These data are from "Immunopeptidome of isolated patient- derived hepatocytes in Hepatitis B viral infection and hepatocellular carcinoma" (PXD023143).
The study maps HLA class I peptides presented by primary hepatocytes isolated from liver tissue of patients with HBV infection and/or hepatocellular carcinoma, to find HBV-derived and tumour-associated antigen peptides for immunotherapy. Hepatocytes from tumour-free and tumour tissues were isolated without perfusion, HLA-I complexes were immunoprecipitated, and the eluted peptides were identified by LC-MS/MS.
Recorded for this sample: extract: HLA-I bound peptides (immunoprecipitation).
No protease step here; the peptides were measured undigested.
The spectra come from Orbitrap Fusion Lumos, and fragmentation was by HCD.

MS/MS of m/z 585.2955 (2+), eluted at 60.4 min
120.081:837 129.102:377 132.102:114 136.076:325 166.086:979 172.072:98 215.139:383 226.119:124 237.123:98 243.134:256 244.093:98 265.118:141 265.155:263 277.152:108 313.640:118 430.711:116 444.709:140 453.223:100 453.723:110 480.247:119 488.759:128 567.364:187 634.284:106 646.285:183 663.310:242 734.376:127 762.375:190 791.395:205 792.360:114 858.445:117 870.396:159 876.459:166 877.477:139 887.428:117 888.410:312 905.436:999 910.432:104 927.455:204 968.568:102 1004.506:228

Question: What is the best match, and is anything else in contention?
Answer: LEKSFEGNVF
Probability: 99%

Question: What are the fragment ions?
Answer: b8 905.436 | y1 166.086 | imm F 120.081 | a2 215.139 | b8-NH3 888.410 | y2 265.155 | b2 243.134 | b9 1004.506 | b7 791.395 | y8 927.455 | b8-NH3++ 444.709 | b6 734.376 | b8-H2O 887.428 | b8++ 13C 453.723 | y8-NH3 910.432 | b8++ 453.223 | int. GN 172.072

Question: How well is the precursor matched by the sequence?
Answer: The calculated m/z equals 585.2955; accordingly, the error equals 0.0 ppm.

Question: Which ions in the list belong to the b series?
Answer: b2, b6, b7, b8 and b9.